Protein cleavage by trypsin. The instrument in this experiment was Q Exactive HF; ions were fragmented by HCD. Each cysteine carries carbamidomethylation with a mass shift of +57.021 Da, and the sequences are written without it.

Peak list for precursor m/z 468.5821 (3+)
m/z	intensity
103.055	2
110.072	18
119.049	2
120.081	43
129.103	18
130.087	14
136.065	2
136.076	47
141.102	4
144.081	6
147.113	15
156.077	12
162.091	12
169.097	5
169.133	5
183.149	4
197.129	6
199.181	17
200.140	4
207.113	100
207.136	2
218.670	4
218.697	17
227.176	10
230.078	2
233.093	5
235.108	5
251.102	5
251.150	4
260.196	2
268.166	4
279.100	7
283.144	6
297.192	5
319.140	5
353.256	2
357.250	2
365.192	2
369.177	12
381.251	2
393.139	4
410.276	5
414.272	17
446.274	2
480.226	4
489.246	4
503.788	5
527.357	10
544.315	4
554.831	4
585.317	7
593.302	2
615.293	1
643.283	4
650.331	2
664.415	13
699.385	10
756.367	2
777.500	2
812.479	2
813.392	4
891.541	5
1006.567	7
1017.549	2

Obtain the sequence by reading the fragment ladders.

For precursor m/z 468.5821 and charge 3+: neutral mass 1402.724 Da.

Take water plus a proton (19.018) as the start and read the y series from the C-terminus:
y1 147.113: +128.095 = K
y2 260.196: +113.083 = L/I
y3 357.250: +97.054 = P
y4 414.272: +57.022 = G
y5 527.357: +113.085 = L/I
y6 664.415: +137.058 = H
y7 777.500: +113.085 = L/I
y8 891.541: +114.041 = N
y9 1006.567: +115.026 = D
Delta mass, final y ion to intact peptide (MH+): 397.16 = an unassigned stretch

These singly charged ions give only part of the sequence: [397.16 Da]DNLHLGPLK. Read L as L or I.

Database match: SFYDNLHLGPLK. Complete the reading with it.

SFY weighs 397.164, for the gap of 397.16.
Peptide mass: 1402.725 Da (calculated).

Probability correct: 0.99
Annotated peaks:
147.113,y1
260.196,y2
357.250,y3
414.272,y4
527.357,y5
664.415,y6
777.500,y7
891.541,y8
446.274,y8^2
1006.567,y9
503.788,y9^2
585.317,y10^2
235.108,b2
129.103,y1-H2O
130.087,y1-NH3
207.113,a2
230.078,DN internal
251.102,YD-CO internal
251.150,LH internal
268.166,LGP internal
279.100,YD internal
365.192,NLH internal
381.251,LGPL internal
393.139,YDN internal
110.072,H immonium
120.081,F immonium
136.076,Y immonium